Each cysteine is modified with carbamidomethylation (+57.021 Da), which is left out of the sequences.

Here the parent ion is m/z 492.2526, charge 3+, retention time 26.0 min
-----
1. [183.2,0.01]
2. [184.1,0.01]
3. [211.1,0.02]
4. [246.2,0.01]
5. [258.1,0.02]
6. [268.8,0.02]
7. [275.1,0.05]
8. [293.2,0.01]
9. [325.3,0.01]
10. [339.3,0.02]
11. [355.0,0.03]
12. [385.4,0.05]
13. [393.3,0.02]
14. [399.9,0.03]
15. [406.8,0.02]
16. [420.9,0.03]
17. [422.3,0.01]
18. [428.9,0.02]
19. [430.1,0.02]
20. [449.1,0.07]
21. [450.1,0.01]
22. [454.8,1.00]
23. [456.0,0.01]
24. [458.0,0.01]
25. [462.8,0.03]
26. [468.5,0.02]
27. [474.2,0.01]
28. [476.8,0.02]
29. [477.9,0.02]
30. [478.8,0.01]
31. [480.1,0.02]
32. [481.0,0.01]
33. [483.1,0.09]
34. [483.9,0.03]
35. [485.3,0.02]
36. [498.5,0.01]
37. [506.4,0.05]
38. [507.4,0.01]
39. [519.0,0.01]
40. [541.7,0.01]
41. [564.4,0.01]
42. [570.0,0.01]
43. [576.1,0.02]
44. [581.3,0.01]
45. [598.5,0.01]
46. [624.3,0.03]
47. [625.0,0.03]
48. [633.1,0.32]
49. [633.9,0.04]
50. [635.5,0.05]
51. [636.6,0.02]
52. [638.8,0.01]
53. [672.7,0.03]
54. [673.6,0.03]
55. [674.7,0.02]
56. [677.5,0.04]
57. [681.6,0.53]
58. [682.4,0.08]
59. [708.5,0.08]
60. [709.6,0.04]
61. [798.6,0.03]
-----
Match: LPNNTHYELFAR
Assignment confidence: confident, 99%
Modified residues: none | Calculated monoisotopic mass: 1473.7365 Da | Mass error: -0.3 ppm | Intensity explained: 65% | Neutral mass: 1473.736 Da
Fragment assignments: 393.3 is y(3), 506.4 is y(4), 635.5 is y(5), 798.6 is y(6), 399.9 is y(6)²⁺, 576.1 is y(9)²⁺, 633.1 is y(10)²⁺, 681.6 is y(11)²⁺, 454.8 is y(11)³⁺, 677.5 is b(6), 420.9 is b(7)²⁺, 507.4 is y(4)+i, 636.6 is y(5)+i

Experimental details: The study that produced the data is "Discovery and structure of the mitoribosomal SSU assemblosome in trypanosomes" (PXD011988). Sample origin: Trypanosoma brucei brucei TREU927. The sample: strain: TREU927; material: affinity-purified mitoribosomal small subunit assembly intermediate. The digest was prepared with trypsin. The peptides were measured on LTQ Orbitrap Elite. Fragments were measured at unit resolution, so match them within 0.5 m/z.